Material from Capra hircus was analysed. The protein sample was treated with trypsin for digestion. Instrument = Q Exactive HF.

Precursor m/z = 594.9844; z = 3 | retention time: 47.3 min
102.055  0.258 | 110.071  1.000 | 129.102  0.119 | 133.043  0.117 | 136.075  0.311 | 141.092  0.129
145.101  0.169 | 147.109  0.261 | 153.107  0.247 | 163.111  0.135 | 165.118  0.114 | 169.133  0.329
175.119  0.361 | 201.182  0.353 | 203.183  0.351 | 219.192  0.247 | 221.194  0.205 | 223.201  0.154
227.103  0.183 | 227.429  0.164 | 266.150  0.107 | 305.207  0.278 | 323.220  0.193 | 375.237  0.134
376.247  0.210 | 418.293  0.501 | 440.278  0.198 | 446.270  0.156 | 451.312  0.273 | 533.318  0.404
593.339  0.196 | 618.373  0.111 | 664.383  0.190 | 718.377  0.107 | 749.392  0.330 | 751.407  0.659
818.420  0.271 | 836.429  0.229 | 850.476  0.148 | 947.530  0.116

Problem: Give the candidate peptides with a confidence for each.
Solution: (itraq8)-LDTDSPVSAFAVTR [0.99]

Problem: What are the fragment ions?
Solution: y(1) 175.119; y(3) 375.237; b(1) 418.293; y(4) 446.270; b(2) 533.318; y(5) 593.339; y(6) 664.383; b(4) 749.392; y(7) 751.407; b(5)-H2O 818.420; b(5) 836.429; y(8) 850.476; y(9) 947.530

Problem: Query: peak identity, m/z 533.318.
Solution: The peak at m/z 533.318 comes from b(2), that is, the first 2 residues (LD), charge 1+.

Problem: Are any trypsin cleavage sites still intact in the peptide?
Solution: Missed sites: 0.

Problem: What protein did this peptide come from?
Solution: Laminin G domain-containing protein (A0A452DRB5), residues 326 to 339; it is shared, with other genes numbering 1.

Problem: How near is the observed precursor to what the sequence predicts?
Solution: Error in ppm: -8.6 (calculated m/z 594.9895).